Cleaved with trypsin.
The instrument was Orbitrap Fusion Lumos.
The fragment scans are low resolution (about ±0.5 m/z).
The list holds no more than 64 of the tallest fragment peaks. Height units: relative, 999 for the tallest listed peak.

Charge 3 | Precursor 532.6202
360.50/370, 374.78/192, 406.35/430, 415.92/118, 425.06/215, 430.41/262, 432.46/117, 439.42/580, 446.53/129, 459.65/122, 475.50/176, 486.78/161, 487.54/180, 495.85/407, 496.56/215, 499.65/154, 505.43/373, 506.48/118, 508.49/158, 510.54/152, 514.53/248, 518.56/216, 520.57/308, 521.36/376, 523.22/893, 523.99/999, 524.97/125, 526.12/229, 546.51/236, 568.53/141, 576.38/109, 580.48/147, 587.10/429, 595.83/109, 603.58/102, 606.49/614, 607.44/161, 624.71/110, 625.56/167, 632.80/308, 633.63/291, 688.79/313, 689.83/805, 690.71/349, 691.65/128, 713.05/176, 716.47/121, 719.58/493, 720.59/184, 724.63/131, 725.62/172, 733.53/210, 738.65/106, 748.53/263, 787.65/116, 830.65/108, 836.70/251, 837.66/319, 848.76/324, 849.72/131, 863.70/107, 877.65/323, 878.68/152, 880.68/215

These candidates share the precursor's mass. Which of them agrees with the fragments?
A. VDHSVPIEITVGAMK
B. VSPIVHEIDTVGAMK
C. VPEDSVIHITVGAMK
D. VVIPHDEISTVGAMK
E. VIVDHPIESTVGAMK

Choice A (VDHSVPIEITVGAMK).

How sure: 99%
Assignments:
y4: 406.35
y5: 505.43
y6: 606.49
y7: 719.58
y7++: 360.50
y8++: 425.06
b7: 748.53
b7++: 374.78
b8: 877.65
b9++: 495.85
b10++: 546.51
b12++: 624.71
b14++: 725.62
b8++ or b4: 439.42
y5 iso1: 506.48
y6 iso1: 607.44
y7 iso1: 720.59
b8 iso1: 878.68